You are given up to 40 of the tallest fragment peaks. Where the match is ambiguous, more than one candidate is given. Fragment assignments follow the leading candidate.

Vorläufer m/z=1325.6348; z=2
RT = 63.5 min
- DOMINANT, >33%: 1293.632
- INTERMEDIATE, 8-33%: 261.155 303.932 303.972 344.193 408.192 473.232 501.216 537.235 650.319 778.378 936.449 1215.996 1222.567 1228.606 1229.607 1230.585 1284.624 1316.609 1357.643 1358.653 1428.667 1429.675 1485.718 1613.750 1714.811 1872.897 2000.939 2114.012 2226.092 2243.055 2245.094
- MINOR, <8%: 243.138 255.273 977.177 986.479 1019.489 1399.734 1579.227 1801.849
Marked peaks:
261.155 → y2 +NK
408.192 → y3 +M(+15.99)
537.235 → y4 +E
650.319 → y5 +I
778.378 → y6 +Q
936.449 → y8 +SA
1222.567 → y12
1293.632 → y13 +A
243.138 → b2 +EL
501.216 → b4 +EE
986.479 → b8
1228.606 → b10 +LE
1357.643 → b11 +E
1428.667 → b12 +A
1485.718 → b13 +G
1613.750 → b15 +GA
1714.811 → b16 +T
1801.849 → b17 +S
1872.897 → b18 +A
2000.939 → b19 +Q
2114.012 → b20 +I
2243.055 → b21 +E
344.193 → y3-CH4SO
473.232 → y4-CH4SO
1019.489 → y9-H2O
1229.607 → y13-CH4SO
1358.653 → y14-CH4SO
1316.609 → p-H2O++
1429.675 → b12 13C
Putative peptide: ELEEISERLEEAGGATSAQIEM(+15.99)NK [98%]
Mods: oxidation on M22
Calculated monoisotopic mass: 2649.2440 Da
Error: +4.2 ppm
Share of listed intensity explained: 81%
Backbone bonds with an ion: 15 of 23
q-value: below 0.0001
Precursor neutral mass: 2649.255 Da

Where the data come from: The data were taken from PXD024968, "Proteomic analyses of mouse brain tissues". The biological material was derived from Mus musculus. Digest: trypsin. Spectra were acquired by HCD fragmentation; the instrument was Q Exactive HF.